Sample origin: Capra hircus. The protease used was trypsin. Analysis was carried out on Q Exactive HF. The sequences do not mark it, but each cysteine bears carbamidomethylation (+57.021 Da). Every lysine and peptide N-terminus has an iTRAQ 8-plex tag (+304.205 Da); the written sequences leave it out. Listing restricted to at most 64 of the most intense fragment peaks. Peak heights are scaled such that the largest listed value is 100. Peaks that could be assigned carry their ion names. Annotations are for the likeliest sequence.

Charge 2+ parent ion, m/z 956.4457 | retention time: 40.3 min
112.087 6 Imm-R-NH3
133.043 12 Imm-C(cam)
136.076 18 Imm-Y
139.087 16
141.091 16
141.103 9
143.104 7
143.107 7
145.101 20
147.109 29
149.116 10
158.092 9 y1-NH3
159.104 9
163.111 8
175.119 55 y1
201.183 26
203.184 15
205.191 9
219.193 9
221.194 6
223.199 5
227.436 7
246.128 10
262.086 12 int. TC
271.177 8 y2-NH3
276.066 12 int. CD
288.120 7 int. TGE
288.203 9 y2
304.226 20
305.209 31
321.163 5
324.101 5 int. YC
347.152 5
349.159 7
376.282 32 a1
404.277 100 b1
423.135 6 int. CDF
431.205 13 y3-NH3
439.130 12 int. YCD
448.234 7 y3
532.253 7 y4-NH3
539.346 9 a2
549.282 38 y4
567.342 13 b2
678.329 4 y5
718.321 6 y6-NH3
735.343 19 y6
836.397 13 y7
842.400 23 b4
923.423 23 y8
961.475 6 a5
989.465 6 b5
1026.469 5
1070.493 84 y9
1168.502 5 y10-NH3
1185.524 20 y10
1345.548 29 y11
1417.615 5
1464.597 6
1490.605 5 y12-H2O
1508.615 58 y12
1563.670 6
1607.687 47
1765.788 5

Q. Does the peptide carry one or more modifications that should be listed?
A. No, nothing to report.

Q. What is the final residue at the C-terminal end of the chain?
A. That is arginine (R).

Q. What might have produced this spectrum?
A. VYCDFSTGETCIR
Confidence: very high